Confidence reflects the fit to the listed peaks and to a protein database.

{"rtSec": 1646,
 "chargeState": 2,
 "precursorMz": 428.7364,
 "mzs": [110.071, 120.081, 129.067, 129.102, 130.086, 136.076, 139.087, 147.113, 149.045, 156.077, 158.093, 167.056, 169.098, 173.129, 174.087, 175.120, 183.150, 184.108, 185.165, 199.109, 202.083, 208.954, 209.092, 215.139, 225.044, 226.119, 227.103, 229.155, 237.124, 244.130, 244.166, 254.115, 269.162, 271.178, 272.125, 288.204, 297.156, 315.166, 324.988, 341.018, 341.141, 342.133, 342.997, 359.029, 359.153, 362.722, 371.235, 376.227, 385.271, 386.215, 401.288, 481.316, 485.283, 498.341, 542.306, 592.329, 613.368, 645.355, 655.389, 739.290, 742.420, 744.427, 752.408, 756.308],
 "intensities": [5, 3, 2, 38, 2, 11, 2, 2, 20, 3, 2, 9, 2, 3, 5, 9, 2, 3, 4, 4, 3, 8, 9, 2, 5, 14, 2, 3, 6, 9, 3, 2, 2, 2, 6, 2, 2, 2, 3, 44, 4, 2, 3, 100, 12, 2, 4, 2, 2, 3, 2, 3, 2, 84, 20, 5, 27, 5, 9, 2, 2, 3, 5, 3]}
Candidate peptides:
- NSLGVNPR (prob. 85%)
Modifications: none; Molecular formula: C35H61N13O12; Error: +2.3 ppm; Protein match: Plastin-2 (lcp1, Q6P698); Location: 403-410
Fragment ions:
y1-NH3	158.093
a2	174.087
y1	175.120
b2	202.083
b3-H2O	297.156
b3	315.166
y3	386.215
y4	485.283
y5	542.306
y6	655.389
y7	742.420

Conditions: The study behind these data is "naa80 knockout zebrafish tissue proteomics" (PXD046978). Material from Danio rerio was analysed. Tissue lysis in NP-40 buffer, reduction/alkylation, protein aggregation capture on magnetic beads, trypsin/LysC digestion, C18 desalting; nanoLC 50 cm C18, 195 min gradient, Orbitrap Exploris 480 DDA Top15 HCD. The proteins were cleaved with trypsin. Spectra were recorded on Orbitrap Exploris 480 using HCD fragmentation.